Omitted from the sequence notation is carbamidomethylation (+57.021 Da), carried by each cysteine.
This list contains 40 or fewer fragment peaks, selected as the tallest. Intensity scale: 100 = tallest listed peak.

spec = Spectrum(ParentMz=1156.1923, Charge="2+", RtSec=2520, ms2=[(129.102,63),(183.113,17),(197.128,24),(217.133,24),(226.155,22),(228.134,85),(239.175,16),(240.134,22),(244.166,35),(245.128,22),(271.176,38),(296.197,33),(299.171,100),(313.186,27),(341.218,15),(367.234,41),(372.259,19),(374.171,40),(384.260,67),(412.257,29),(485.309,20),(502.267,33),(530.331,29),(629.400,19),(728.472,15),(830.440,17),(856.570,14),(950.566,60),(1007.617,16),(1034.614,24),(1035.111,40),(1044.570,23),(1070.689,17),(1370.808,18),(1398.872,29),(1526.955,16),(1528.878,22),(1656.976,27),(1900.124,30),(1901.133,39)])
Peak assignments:
- 244.166: y2+ +PK
- 372.259: y3+ +K
- 530.331: y5+ +SA
- 629.400: y6+ +V
- 728.472: y7+ +V
- 856.570: y8+ +K
- 1070.689: y10+ +TL
- 1398.872: y13+ +SQL
- 1526.955: y14+ +K
- 1900.124: y17+ +PFE
- 950.566: y17++
- 228.134: b3+ +AGV
- 299.171: b4+ +A
- 412.257: b5+ +L
- 1034.614: b20++
- 129.102: y1-H2O+
- 226.155: y2-H2O+
- 271.176: a4+
- 384.260: a5+
- 217.133: internal PF-CO
- 245.128: internal PF
- 341.218: internal GVAL
- 374.171: internal PFE
- 502.267: internal PFEK
- 1035.111: b20++ 13C
- 1901.133: y17+ 13C
Candidate peptides:
- AGVALPFEKSQLTLKVVSAKPK	0.99
Modifications: none
Chemical formula: C107H183N27O29
Calculated monoisotopic mass: 2310.3675 Da
Protein: NEDD4-like E3 ubiquitin-protein ligase WWP2 (WWP2, O00308)
Residues: 9-30
Observed mass: 2310.370 Da

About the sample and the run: Sample origin: Homo sapiens. enzyme=trypsin. The method of fragmentation was HCD.